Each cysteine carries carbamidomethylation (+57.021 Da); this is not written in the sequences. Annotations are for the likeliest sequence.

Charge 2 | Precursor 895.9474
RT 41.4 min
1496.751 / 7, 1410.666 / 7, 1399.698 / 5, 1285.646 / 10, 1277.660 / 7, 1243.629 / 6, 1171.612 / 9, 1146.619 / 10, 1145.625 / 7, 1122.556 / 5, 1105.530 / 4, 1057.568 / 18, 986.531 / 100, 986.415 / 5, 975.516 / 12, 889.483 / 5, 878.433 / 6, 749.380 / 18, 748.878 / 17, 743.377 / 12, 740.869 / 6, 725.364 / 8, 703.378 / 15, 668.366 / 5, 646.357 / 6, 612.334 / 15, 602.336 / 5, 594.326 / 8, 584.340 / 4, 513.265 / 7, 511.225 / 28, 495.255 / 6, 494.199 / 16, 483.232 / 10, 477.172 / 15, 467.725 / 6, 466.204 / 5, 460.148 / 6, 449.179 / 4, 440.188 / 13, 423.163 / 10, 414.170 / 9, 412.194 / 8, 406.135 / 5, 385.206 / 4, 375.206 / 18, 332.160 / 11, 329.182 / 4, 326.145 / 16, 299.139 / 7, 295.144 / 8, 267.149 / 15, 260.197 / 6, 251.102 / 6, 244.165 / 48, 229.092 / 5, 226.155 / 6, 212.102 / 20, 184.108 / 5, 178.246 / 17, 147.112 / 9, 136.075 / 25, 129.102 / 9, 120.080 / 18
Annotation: y1 = 147.112, y2 = 244.165, y3 = 375.206, y6 = 602.336, y7 = 703.378, y9 = 889.483, y10 = 986.531, y11 = 1057.568, y12 = 1171.612, y13 = 1285.646, y14 = 1399.698, y15 = 1496.751, y15 2+ = 748.878, b2 = 295.144, y1-H2O = 129.102, y2-H2O = 226.155, a2 = 267.149, internal PN-CO = 184.108, internal PN = 212.102, internal NN = 229.092, internal PNN = 326.145, internal VTGA = 329.182, internal PSVT = 385.206, internal NNNA = 414.170, internal PNNN = 440.188, internal PNNNA = 511.225, internal PSVTGA = 513.265, imm F = 120.080, y15 2+ 13C = 749.380
Interpretation: FFPNNNAPSVTGAVMPK - 99%
Precursor mass error: -1.1 ppm | Bonds covered: 12 of 16 | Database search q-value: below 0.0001 | Observed mass: 1789.880 Da | Residues whose order the peaks leave open: S9-V10, G12-V14

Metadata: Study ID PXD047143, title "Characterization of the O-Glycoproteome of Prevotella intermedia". The biological material was derived from Prevotella intermedia ATCC 25611 = DSM 20706. Sample conditions: strain: ATCC 25611. Proteins were subjected to digestion with trypsin. Source instrument: Orbitrap Fusion Lumos.